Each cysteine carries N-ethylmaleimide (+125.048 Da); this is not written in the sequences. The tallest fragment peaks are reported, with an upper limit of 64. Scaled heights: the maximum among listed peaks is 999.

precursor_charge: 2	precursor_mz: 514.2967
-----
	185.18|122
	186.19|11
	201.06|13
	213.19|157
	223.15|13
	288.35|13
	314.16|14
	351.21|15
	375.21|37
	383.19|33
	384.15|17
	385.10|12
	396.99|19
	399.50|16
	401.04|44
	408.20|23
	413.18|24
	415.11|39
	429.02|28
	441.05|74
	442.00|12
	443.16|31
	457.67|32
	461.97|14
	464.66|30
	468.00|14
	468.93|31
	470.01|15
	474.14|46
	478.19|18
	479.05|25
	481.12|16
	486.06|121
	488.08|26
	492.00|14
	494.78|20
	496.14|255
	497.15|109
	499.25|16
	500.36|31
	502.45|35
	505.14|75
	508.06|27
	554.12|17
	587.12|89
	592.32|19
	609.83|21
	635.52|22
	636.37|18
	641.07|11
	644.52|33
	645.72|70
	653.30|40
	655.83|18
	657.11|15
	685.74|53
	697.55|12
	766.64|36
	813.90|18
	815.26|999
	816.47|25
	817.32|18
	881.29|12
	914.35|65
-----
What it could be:
1. IVCLVLDK: 99%
Modifications: only the fixed ones
Mass error: +0.5 ppm
Explained intensity: 54%
Bonds covered: 5 of 7
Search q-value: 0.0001
Species: Mus musculus
Order taken from the database: L6-K8
Ions assigned:
375.21 y3
474.14 y4
587.12 y5
815.26 y6
408.20 y6++
914.35 y7
457.67 y7++
213.19 b2
441.05 b3
653.30 b5
185.18 a2
413.18 a3
505.14 parent-H2O++
442.00 b3 isotope

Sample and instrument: Proteins were digested with trypsin. The peptide ions were fragmented by CID; the mass spectrometer was Orbitrap Fusion Lumos. MS2 resolution: low (0.5 m/z tolerance).